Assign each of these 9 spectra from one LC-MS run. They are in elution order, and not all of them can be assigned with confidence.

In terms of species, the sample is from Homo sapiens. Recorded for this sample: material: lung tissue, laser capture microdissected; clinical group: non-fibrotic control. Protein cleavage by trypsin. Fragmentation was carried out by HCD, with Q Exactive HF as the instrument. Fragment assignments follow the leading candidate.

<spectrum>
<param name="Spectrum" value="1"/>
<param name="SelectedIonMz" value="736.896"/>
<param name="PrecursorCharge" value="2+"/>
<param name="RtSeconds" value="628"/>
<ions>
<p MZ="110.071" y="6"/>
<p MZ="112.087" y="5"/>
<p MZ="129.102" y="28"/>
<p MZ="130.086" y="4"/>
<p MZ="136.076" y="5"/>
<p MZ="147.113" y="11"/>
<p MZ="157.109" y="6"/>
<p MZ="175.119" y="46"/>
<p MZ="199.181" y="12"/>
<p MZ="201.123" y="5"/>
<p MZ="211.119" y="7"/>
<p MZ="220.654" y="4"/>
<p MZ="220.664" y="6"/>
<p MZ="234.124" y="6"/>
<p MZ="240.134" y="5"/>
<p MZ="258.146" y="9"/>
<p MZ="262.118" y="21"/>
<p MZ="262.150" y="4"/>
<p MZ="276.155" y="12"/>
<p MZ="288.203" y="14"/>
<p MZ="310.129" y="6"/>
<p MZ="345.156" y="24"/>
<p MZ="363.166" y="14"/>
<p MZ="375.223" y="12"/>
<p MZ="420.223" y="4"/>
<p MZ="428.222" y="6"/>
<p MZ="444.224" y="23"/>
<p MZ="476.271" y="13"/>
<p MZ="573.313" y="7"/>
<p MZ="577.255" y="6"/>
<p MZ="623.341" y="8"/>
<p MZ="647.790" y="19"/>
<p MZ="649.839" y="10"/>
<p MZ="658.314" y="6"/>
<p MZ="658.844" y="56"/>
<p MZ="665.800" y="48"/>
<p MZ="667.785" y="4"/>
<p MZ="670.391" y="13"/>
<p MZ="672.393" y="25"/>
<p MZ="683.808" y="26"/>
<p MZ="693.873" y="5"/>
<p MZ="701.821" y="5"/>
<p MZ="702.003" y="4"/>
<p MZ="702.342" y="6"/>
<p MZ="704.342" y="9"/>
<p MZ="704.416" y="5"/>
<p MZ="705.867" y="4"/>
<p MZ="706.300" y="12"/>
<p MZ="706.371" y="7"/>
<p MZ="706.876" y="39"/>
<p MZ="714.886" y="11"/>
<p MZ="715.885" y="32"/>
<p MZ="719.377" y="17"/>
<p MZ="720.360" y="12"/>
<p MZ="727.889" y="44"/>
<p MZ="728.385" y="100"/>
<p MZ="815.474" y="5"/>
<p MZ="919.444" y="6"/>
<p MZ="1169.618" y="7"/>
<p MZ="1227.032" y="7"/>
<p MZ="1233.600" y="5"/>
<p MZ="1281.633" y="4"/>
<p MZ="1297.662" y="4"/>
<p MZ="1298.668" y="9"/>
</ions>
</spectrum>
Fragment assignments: nothing assigned
Possible identities: none found

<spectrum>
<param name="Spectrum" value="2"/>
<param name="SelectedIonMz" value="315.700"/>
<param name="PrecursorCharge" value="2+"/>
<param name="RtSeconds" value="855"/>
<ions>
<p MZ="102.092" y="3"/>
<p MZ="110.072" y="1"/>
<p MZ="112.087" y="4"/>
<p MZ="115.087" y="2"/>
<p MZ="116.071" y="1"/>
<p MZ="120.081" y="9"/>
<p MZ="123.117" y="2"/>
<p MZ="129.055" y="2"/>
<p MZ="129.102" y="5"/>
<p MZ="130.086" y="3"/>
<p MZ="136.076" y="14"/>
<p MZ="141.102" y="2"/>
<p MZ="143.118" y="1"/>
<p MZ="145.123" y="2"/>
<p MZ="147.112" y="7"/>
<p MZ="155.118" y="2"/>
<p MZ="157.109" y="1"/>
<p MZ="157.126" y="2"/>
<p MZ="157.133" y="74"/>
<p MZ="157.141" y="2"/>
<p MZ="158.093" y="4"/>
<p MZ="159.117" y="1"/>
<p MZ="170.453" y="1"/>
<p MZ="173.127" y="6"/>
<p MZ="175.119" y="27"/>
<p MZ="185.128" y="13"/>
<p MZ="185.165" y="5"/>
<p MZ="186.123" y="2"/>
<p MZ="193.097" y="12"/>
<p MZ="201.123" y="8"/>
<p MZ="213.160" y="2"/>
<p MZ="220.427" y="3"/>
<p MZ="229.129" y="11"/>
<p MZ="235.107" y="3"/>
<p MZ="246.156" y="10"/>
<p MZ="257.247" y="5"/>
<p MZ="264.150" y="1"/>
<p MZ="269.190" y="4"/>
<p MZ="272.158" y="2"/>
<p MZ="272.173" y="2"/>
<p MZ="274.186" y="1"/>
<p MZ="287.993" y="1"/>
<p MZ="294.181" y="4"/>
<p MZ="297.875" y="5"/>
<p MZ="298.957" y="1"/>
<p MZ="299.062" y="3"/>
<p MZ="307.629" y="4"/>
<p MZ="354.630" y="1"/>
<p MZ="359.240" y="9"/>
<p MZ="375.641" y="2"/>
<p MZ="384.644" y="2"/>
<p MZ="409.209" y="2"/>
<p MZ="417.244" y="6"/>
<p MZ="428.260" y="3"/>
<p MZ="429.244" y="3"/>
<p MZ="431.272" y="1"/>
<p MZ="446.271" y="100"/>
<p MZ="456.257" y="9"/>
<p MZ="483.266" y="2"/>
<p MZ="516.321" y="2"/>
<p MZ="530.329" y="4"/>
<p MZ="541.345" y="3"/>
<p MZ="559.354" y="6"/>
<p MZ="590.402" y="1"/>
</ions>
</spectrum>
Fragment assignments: nothing assigned
Possible identities: unknown

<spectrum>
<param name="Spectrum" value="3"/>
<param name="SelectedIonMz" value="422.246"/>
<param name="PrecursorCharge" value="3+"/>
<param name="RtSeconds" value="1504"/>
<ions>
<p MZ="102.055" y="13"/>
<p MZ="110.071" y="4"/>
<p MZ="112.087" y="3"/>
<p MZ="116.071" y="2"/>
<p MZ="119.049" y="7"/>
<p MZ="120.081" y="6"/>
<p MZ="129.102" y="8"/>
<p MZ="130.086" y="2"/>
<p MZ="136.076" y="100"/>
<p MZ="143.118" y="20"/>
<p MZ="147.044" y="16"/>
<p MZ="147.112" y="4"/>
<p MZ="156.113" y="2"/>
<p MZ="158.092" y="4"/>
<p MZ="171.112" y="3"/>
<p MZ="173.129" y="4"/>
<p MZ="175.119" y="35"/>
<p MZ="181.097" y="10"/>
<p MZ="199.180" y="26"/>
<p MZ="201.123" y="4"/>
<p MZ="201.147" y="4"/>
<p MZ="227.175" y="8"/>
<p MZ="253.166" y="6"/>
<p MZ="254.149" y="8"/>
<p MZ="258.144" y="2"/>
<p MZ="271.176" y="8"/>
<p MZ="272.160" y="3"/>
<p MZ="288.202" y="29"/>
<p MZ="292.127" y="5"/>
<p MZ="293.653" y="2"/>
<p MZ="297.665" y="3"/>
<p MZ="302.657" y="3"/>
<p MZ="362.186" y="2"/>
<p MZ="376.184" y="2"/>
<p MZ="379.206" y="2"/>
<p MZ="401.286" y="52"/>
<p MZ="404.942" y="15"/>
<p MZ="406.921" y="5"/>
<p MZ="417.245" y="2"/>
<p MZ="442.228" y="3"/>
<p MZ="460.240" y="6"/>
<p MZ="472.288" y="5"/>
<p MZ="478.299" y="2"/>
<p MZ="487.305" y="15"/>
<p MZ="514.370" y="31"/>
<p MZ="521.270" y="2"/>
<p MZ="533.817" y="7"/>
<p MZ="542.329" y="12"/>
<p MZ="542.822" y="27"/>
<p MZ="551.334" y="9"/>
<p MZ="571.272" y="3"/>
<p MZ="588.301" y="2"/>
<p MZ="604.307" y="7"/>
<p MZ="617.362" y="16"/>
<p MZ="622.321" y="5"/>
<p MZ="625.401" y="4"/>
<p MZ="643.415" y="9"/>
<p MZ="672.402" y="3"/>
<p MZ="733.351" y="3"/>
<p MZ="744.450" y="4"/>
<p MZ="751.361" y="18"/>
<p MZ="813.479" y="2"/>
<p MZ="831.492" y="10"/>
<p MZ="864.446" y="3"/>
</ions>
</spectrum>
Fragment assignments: nothing assigned
Possible identities: unassigned

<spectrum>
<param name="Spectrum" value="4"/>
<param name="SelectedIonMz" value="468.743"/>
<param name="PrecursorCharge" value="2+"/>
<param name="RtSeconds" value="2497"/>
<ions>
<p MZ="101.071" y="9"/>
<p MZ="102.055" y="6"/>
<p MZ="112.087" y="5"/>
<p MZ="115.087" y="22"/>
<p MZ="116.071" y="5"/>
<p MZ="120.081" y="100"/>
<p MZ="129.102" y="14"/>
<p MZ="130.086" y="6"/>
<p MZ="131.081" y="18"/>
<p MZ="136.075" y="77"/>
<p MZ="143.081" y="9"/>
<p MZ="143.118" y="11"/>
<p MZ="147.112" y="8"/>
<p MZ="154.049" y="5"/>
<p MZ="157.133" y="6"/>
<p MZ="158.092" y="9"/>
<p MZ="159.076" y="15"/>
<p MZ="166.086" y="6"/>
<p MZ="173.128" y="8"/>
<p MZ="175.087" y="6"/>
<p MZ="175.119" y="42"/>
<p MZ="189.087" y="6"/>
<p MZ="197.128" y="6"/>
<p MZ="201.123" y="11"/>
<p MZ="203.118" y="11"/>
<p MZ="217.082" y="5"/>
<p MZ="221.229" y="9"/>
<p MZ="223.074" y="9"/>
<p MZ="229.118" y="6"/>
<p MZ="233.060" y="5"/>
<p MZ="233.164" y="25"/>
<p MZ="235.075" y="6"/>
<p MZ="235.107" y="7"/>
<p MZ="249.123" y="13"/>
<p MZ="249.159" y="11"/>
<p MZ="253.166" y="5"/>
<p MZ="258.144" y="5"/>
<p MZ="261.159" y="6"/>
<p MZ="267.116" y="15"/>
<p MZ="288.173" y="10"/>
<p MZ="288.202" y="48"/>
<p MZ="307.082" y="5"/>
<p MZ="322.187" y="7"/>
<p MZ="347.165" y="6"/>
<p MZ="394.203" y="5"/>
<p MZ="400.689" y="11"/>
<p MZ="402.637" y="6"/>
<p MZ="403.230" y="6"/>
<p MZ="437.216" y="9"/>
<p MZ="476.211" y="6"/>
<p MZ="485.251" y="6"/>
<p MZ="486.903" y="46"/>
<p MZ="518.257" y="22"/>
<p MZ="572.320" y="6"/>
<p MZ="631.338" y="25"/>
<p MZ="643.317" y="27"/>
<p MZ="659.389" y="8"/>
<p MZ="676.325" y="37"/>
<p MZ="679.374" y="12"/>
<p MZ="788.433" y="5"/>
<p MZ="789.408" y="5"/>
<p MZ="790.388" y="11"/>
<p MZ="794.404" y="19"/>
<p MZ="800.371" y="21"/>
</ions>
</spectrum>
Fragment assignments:
mz,ion
175.119,y1
347.165,y3
476.211,y4
676.325,y6
789.408,y7
261.159,b2
158.092,y1-NH3
233.164,a2
102.055,immonium E
112.087,immonium R-NH3
120.081,immonium F
Possible identities:
#1 FLSLEGDR (prob. 75%)

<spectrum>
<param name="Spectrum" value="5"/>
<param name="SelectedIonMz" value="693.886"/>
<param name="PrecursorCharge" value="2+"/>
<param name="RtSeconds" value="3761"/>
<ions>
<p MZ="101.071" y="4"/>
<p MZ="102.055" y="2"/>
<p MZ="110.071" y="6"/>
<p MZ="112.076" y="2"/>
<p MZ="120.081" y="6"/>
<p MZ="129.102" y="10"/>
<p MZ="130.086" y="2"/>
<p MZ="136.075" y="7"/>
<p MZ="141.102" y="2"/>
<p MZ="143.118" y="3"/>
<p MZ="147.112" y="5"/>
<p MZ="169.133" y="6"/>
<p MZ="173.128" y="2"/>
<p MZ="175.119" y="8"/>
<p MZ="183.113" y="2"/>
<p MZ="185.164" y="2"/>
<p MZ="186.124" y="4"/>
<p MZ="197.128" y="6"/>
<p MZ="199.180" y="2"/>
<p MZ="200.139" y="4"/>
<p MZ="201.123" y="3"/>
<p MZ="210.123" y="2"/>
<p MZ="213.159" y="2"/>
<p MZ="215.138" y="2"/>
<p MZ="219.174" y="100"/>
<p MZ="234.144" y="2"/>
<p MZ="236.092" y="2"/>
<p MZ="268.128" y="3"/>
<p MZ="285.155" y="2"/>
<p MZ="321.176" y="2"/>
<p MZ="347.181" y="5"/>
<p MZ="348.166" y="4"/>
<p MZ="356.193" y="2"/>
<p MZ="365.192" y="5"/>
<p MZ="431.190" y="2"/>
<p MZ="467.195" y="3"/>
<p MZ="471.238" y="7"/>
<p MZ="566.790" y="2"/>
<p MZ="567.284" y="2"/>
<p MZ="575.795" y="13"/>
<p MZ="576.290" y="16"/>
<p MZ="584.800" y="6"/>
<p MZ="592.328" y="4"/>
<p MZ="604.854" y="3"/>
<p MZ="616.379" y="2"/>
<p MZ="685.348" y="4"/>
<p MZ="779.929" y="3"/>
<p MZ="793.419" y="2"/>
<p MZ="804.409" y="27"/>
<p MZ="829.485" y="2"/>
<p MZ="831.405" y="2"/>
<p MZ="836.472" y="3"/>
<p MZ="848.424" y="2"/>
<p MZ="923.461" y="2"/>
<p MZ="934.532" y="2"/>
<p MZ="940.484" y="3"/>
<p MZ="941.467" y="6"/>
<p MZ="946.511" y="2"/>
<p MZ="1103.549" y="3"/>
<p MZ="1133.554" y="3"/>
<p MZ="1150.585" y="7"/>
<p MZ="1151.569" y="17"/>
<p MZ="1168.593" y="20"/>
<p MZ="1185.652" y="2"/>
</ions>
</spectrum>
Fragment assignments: nothing assigned
Possible identities: not identified

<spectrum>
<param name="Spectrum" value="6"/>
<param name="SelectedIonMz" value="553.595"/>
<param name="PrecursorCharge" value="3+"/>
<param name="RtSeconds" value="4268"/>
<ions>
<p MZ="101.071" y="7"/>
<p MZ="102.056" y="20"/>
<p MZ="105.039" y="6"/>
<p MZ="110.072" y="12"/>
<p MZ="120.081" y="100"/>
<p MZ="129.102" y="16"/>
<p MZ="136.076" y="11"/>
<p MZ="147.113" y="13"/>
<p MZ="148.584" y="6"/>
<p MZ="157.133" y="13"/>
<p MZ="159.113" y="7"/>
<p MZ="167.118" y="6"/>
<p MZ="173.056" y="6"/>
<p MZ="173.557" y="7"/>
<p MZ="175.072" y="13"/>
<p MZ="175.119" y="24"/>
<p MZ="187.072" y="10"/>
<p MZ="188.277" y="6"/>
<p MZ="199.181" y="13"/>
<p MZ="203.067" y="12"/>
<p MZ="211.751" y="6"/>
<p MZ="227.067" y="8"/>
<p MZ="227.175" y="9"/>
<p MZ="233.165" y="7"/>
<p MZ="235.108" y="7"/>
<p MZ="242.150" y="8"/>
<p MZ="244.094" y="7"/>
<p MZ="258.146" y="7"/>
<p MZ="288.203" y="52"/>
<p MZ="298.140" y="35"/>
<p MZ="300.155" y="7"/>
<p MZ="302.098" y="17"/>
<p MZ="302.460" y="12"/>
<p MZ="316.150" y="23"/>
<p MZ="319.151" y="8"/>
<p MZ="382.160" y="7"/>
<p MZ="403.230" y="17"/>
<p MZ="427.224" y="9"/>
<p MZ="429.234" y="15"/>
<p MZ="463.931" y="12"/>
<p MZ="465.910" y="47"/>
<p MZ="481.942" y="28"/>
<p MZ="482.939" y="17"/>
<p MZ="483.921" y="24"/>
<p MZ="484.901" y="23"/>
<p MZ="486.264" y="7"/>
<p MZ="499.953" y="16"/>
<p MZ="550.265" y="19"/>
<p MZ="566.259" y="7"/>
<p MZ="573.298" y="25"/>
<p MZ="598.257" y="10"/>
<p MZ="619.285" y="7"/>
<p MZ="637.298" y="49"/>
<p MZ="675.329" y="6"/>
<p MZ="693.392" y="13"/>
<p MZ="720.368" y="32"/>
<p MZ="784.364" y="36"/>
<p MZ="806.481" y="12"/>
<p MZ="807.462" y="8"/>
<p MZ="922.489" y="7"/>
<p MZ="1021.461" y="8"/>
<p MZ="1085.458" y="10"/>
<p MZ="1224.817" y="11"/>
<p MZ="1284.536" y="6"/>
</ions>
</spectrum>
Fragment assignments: nothing assigned
Possible identities: unknown

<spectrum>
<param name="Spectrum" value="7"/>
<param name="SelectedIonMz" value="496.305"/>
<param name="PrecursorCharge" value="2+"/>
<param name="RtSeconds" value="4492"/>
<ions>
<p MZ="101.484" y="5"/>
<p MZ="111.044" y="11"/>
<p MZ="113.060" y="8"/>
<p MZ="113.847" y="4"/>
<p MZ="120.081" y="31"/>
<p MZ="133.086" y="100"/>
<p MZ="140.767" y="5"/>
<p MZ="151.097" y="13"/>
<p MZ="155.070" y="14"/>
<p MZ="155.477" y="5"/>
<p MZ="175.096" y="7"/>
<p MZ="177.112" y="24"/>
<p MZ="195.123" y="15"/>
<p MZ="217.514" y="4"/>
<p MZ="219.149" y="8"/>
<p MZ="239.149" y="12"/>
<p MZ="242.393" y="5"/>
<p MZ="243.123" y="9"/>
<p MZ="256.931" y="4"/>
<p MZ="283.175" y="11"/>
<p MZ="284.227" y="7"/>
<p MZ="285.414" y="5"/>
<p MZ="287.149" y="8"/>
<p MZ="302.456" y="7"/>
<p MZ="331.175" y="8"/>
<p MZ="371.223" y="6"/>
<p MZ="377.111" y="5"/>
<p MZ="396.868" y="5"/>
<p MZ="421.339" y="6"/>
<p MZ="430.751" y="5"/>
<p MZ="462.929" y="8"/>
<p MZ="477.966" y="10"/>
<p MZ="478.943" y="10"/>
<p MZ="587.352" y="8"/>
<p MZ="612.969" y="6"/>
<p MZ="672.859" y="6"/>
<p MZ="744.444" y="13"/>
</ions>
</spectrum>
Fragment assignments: nothing assigned
Possible identities: no confident match

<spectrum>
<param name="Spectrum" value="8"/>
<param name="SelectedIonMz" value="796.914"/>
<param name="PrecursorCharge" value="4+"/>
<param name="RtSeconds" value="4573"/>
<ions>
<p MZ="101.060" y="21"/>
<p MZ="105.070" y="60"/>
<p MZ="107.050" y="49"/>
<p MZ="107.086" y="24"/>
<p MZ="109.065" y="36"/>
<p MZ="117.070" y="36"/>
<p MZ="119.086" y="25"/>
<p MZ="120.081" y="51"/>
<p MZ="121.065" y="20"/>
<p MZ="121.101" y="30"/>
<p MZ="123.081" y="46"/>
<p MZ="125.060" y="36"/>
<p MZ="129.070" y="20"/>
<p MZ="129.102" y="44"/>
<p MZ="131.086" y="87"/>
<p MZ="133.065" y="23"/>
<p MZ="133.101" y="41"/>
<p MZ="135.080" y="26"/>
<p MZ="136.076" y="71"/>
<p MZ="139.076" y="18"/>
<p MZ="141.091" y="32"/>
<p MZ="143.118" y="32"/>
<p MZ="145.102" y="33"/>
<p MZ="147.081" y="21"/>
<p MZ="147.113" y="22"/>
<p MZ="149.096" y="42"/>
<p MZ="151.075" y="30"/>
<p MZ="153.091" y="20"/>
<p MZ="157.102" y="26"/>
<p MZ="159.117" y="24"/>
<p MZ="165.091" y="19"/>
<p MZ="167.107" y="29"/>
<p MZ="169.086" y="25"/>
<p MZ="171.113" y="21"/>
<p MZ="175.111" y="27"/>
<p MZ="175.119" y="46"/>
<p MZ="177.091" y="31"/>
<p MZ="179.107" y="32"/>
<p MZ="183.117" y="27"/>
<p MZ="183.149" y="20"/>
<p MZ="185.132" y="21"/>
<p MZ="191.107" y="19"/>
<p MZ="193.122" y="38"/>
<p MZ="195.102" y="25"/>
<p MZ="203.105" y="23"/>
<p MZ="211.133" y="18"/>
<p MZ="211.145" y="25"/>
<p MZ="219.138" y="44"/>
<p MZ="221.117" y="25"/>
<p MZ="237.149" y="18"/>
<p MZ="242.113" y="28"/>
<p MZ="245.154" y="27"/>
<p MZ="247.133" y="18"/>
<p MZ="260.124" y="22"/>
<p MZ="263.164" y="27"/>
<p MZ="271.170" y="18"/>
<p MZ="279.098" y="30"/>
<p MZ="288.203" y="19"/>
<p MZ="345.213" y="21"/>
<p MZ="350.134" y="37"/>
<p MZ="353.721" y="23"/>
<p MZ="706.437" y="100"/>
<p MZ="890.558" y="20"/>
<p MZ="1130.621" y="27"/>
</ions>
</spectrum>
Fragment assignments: nothing assigned
Possible identities: no peptide assigned

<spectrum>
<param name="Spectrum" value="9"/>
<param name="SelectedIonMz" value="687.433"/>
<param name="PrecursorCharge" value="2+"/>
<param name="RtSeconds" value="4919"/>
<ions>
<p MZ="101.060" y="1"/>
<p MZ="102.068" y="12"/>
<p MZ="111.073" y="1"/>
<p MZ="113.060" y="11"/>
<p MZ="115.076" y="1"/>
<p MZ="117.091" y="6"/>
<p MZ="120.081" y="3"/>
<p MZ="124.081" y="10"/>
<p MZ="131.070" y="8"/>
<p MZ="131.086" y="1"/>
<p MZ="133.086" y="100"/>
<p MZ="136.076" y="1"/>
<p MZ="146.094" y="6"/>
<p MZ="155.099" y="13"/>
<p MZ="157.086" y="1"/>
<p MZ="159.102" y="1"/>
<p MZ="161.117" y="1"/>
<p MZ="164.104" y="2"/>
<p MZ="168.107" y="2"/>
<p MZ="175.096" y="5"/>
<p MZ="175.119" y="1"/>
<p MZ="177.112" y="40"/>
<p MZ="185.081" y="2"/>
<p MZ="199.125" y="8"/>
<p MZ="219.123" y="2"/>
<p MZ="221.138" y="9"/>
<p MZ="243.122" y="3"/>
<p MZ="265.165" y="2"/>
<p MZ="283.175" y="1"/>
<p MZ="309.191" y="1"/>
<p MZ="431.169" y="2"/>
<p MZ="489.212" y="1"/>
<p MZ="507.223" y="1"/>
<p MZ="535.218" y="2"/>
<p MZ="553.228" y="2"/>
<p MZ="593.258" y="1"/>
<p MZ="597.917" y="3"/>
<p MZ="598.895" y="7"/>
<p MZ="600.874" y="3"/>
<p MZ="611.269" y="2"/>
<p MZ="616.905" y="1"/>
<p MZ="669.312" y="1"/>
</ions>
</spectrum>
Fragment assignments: nothing assigned
Possible identities: no reliable match